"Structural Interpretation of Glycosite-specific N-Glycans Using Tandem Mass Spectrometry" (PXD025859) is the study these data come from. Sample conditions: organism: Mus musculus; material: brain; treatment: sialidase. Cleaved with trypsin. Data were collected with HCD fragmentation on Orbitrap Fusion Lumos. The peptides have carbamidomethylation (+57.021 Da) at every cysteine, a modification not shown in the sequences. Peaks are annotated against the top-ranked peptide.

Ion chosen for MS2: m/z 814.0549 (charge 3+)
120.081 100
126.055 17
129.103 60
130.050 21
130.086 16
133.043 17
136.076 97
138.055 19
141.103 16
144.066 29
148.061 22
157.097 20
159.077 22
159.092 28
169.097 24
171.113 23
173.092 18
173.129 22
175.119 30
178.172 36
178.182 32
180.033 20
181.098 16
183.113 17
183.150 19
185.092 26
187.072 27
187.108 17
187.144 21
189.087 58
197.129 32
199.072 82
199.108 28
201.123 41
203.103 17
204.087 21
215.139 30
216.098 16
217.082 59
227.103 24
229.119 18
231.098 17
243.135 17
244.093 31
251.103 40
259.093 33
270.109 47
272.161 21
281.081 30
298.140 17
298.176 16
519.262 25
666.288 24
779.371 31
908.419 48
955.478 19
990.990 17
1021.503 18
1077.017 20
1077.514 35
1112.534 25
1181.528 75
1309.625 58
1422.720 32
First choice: unassigned
Observed mass: 2439.143 Da